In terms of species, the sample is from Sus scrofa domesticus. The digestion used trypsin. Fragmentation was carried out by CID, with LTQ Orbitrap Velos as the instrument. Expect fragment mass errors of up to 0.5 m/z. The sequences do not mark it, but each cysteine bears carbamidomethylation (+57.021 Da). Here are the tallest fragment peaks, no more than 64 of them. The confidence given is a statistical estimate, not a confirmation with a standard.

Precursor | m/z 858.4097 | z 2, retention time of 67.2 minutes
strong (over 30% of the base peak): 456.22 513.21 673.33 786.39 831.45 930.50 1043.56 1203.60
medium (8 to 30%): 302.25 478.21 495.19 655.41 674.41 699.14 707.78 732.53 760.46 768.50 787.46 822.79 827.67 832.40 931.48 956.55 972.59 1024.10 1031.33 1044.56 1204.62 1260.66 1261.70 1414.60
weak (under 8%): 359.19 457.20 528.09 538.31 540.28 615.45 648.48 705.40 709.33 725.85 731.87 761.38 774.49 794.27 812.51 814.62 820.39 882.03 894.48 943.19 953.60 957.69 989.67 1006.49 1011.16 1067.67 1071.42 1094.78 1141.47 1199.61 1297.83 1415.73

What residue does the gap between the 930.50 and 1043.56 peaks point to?
It works out to 113.06, which fits leucine or isoleucine (L/I) (residue mass 113.08).

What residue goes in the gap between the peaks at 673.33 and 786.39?
A gap of 113.06 fits leucine or isoleucine (L/I), residue mass 113.08.

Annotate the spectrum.
y2 +PW = 302.25 | y3 +G = 359.19 | y4 +P = 456.22 | y5 +G = 513.21 | y6 +C = 673.33 | y7 +L = 786.39 | y9 +VA = 956.55 | b6 = 760.46 | b8 +VA = 930.50 | b9 +L = 1043.56 | b10 +C = 1203.60 | b11 +G = 1260.66 | b13 +PG = 1414.60 | b13²⁺ = 707.78 | y5-H2O = 495.19 | a6 = 732.53 | a7 = 831.45 | y4+i = 457.20 | y6+i = 674.41 | b6+i = 761.38 | y7+i = 787.46 | b8+i = 931.48 | y9+i = 957.69 | b9+i = 1044.56 | b10+i = 1204.62 | b11+i = 1261.70 | b13+i = 1415.73

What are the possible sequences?
1. RLACCVVALCGPGPW: high
2. RLACCVAVLCGPGPW: very low

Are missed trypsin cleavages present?
Missed cleavage count: 1; located after R1.

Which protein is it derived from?
Superoxide dismutase [Cu-Zn] (SOD3, A0A8D0QL78), residues 267 to 281 (other genes whose proteins hold it: 3).